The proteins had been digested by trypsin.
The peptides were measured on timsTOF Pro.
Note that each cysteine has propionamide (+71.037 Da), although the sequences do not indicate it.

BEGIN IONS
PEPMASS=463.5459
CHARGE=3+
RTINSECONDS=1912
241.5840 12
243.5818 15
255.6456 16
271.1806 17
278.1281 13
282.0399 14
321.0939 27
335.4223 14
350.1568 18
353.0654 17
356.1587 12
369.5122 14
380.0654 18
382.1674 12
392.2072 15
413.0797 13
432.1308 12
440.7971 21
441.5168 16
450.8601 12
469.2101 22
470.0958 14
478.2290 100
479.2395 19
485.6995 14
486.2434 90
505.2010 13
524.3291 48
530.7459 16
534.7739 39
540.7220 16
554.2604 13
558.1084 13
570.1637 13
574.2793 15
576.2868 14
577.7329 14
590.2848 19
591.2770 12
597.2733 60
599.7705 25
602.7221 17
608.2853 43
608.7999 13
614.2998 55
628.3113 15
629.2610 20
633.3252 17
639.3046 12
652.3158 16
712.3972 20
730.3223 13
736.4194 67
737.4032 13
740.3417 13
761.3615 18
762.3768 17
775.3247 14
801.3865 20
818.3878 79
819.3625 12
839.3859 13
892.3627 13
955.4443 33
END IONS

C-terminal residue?
Arginine (R).

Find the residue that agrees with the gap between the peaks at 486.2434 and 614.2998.
They sit 128.0564 apart, and that matches glutamine (Q) (residue mass 128.0586).

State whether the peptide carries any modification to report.
Yes, the peptide bears acetylation on the N-terminus and oxidation on M2.

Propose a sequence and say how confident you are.
[+42.0106]-MM[+15.9949]IHGFQSSHR
How sure: 0.98

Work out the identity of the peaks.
[(478.2290, "y8++"), (486.2434, "y4"), (818.3878, "y7"), (597.2733, "y5-NH3"), (614.2998, "y5"), (608.2853, "y10++"), (534.7739, "y9++"), (955.4443, "y8"), (321.0939, "b2"), (599.7705, "y10-NH3++"), (469.2101, "y4-NH3"), (761.3615, "y6"), (775.3247, "b6"), (576.2868, "y10-CH4SO++"), (839.3859, "b7-CH4SO")]

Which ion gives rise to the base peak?
m/z 478.2290, ion y8++, the last 8 residues (HGFQSSHR), charge 2+.